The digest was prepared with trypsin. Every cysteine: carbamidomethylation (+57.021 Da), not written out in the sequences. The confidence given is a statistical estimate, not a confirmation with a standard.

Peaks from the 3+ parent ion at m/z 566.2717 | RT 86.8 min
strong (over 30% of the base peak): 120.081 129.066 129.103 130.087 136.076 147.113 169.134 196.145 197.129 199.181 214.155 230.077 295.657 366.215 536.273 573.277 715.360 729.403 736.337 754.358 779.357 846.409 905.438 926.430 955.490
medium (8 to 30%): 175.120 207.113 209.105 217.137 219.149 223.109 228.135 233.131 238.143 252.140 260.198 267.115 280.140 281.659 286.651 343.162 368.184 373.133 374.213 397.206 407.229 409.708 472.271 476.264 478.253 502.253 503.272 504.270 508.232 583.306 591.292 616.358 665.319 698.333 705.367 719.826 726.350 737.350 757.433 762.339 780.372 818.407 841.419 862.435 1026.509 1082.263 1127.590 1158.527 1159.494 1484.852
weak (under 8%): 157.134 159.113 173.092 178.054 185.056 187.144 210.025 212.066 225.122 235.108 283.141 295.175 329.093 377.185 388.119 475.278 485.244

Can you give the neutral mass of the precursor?
That works out to 1695.793 Da: (m/z − 1.00728) × 3.

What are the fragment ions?
| m/z | ion |
|---|---|
| 147.113 | y(1) +K |
| 260.198 | y(2) +I |
| 407.229 | y(3) +M[Oxidation] |
| 536.273 | y(4) +E |
| 665.319 | y(5) +E |
| 779.357 | y(6) +N |
| 926.430 | y(7) +F |
| 129.103 | y(1)-H2O |
| 130.087 | y(1)-NH3 |
| 715.360 | y(6)-CH4SO |
| 762.339 | y(6)-NH3 |
| 862.435 | y(7)-CH4SO |
| 1158.527 | y(9)-H2O |
| 1159.494 | y(9)-NH3 |
| 719.826 | y(12)-NH3^2+ |
| 225.122 | b(2)-NH3 |
| 295.175 | b(3)-H2O |
| 366.215 | b(4)-H2O |
| 503.272 | b(5)-H2O |
| 252.140 | b(5)-H2O^2+ |
| 591.292 | b(6)-NH3 |
| 295.657 | b(6)-H2O^2+ |
| 754.358 | b(7)-NH3 |
| 377.185 | b(7)-H2O^2+ |
| 508.232 | b(9)-NH3^2+ |
| 214.155 | a(2) |
| 280.140 | internal AAH |
| 373.133 | internal NEE |
| 120.081 | imm. F |
| 136.076 | imm. Y |

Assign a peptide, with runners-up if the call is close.
- QIAAHSYFNEEM[Oxidation]IK [0.99]

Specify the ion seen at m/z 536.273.
m/z: 536.273 | Ion: y(4) | Description: the last 4 residues (EMIK), charge 1+

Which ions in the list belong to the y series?
y1, y2, y3, y4, y5, y6 and y7.

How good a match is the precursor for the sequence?
From the calculated m/z, 566.2715, an error of +0.4 ppm follows.